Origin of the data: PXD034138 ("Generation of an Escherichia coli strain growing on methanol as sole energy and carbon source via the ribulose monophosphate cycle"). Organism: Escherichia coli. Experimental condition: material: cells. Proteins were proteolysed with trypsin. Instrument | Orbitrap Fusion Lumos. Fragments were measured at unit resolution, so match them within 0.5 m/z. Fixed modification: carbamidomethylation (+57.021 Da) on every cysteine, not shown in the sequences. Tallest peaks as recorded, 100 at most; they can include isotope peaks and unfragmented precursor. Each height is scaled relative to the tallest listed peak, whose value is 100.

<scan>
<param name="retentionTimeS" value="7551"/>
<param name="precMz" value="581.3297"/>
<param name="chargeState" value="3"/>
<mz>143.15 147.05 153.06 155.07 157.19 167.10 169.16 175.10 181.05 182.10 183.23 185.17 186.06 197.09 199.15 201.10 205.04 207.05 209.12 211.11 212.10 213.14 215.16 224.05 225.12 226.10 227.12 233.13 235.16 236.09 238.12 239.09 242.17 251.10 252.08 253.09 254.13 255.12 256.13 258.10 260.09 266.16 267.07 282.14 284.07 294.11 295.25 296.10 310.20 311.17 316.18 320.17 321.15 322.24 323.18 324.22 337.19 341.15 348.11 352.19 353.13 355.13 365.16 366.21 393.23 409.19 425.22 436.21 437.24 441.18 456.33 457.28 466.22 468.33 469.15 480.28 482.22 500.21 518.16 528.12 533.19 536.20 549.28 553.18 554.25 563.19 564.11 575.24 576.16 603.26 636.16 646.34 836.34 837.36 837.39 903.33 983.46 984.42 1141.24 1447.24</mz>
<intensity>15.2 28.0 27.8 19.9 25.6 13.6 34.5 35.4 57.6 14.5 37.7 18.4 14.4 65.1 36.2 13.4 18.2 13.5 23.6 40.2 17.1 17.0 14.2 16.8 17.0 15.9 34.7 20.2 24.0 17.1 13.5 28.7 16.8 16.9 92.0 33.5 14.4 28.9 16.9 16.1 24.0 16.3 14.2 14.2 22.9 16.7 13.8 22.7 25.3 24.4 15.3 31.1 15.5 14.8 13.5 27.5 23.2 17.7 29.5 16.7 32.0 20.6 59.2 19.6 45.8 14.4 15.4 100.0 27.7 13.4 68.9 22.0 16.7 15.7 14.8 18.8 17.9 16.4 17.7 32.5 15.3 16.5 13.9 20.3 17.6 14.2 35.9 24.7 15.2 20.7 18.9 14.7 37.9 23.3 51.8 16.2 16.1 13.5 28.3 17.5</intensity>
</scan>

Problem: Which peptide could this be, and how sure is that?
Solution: (carb)-HAIAPLLFGADHPVLK
Certainty: highly likely

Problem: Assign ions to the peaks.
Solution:
mz,ion
147.05,y1
153.06,a1
181.05,b1
183.23,b3(2+)
224.05,a2
242.17,y2-H2O
252.08,b2
260.09,y2
337.19,a3
365.16,b3
366.21,b3 13C
436.21,b4
437.24,b4 13C
456.33,y4
457.28,y4 13C
482.22,b9(2+)
533.19,b5
549.28,y10(2+)
646.34,b6
836.34,y8
837.36,y8 13C
983.46,y9

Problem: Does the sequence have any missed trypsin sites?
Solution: Zero.

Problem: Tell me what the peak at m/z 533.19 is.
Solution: The ion at m/z 533.19 is b5, corresponding to the first 5 residues (HAIAP), charge 1+.

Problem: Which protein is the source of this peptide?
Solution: Aromatic-amino-acid aminotransferase (tyrB, P04693), residues 77 to 92.